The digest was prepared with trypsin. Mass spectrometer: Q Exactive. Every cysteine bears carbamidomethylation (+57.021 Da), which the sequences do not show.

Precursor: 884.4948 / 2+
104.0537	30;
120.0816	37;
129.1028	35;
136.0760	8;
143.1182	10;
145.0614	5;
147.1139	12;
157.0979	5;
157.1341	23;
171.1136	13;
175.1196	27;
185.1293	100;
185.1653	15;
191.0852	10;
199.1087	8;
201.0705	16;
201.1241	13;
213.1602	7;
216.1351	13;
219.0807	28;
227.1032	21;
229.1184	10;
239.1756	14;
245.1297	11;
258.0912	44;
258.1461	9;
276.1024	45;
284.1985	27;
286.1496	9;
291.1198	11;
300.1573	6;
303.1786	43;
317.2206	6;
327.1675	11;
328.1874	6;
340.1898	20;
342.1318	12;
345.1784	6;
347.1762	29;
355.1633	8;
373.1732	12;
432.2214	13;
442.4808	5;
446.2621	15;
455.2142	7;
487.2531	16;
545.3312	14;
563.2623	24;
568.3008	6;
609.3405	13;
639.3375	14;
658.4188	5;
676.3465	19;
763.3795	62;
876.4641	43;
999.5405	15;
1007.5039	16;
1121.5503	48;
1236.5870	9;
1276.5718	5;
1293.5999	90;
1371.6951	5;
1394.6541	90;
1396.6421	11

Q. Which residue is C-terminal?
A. Lysine, i.e. K.

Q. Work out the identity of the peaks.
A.
147.1139 y1+
317.2206 y3+
446.2621 y4+
545.3312 y5+
658.4188 y6+
999.5405 y9+
1371.6951 y13+
185.1293 b2+
284.1985 b3+
129.1028 y1-H2O+
157.1341 a2+

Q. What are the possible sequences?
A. IAVLDSGLDPEIVEAVK [confident, 99%]
Another precursor seems to contribute: MSGVTGDNMLSLMEQR [z=2] - y1+ 175.1196, b2+ 219.0807, b3+ 276.1024, y2+ 303.1786, y3+ 432.2214, y4+ 563.2623, y5+ 676.3465, y6+ 763.3795, y7+ 876.4641, y8+ 1007.5039, y9+ 1121.5503, y11+ 1293.5999, y12+ 1394.6541